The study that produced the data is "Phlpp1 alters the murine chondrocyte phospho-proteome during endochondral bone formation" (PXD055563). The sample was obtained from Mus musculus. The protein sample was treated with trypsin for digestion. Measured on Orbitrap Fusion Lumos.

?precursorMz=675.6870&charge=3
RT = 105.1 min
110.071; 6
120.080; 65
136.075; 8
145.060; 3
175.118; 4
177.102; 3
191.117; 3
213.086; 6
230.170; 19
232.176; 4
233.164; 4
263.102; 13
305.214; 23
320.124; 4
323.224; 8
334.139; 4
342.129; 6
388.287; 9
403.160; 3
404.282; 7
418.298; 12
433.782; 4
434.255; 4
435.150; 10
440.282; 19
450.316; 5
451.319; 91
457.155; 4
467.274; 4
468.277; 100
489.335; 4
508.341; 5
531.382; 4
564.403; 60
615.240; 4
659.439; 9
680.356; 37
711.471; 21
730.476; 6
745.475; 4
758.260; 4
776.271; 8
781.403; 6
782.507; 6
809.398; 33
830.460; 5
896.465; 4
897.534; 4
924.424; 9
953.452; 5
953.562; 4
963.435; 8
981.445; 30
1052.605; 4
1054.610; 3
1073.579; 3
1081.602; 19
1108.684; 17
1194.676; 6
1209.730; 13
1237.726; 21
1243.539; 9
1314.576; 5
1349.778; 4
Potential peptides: {"(tmtpro)-YPDEN(deam)GFDAFLK(tmtpro)": "near certain, 99%"}
Formula: C82[13C]14H139N15[15N]4O28 | Mass error: +0.2 ppm | Matched intensity: 70% | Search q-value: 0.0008 | Source protein: Nardilysin (Nrdc, Q8BHG1) | Observed mass: 2024.039 Da | Residues the ladder does not order: P2-D3
Labelled peaks: y1 451.32, y2 564.40, y3 711.47, y4 782.51, y5 897.53, b1 468.28, b3 680.36, b4 809.40, b5 924.42, b6 981.45, b8 1243.54, b9 1314.58, b6-H2O 963.44, a1 440.28, a4 781.40, a6 953.45, internal-PD 213.09, internal-FD 263.10, internal-N(deam)GF 320.12, internal-FDA 334.14, internal-PDE 342.13, internal-N(deam)GFD 435.15, internal-PDEN(deam) 457.16, F immonium 120.08, Y immonium 136.08, whole tag 305.21